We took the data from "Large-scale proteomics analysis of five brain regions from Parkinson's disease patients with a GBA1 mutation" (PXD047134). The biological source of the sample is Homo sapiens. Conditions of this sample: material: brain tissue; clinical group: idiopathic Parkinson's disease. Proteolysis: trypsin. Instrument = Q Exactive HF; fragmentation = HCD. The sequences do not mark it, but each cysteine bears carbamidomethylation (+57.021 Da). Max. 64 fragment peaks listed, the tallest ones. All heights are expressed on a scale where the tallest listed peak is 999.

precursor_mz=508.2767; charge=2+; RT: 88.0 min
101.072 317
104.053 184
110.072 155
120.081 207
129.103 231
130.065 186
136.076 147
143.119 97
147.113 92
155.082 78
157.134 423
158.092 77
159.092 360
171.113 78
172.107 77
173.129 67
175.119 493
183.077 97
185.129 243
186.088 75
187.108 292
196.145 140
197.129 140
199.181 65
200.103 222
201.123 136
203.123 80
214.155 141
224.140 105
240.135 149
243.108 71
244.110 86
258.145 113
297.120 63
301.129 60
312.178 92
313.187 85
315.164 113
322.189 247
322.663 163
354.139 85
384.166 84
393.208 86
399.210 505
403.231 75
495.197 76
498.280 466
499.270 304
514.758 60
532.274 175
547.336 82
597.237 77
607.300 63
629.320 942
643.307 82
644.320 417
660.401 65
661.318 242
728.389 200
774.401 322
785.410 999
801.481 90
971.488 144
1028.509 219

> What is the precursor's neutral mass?
The expression (m/z − 1.00728) × 2 evaluates to 1014.539 Da.

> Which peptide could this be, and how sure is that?
  QLLEELDR	near certain, 99%

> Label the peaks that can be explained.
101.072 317 a1
104.053 184 unassigned
110.072 155 unassigned
120.081 207 unassigned
129.103 231 unassigned
130.065 186 unassigned
136.076 147 unassigned
143.119 97 unassigned
147.113 92 unassigned
155.082 78 unassigned
157.134 423 unassigned
158.092 77 y1-NH3
159.092 360 unassigned
171.113 78 unassigned
172.107 77 unassigned
173.129 67 unassigned
175.119 493 y1
183.077 97 unassigned
185.129 243 unassigned
186.088 75 unassigned
187.108 292 unassigned
196.145 140 unassigned
197.129 140 unassigned
199.181 65 unassigned
200.103 222 unassigned
201.123 136 unassigned
203.123 80 unassigned
214.155 141 a2
224.140 105 b2-H2O
240.135 149 unassigned
243.108 71 unassigned
244.110 86 unassigned
258.145 113 unassigned
297.120 63 unassigned
301.129 60 unassigned
312.178 92 unassigned
313.187 85 unassigned
315.164 113 unassigned
322.189 247 unassigned
322.663 163 unassigned
354.139 85 unassigned
384.166 84 unassigned
393.208 86 unassigned
399.210 505 unassigned
403.231 75 y3
495.197 76 unassigned
498.280 466 unassigned
499.270 304 precursor-H2O 2+
514.758 60 unassigned
532.274 175 y4
547.336 82 unassigned
597.237 77 unassigned
607.300 63 unassigned
629.320 942 unassigned
643.307 82 y5-H2O
644.320 417 unassigned
660.401 65 unassigned
661.318 242 y5
728.389 200 unassigned
774.401 322 y6
785.410 999 unassigned
801.481 90 unassigned
971.488 144 unassigned
1028.509 219 unassigned
Further peaks fit a co-eluting peptide: LAQANGWGVMVSHR [z=3] - 185.129 b2; 312.178 y2; 313.187 b3; 399.210 y3; 498.280 y4; 629.320 y5; 728.389 y6; 785.410 y7; 971.488 y8; 1028.509 y9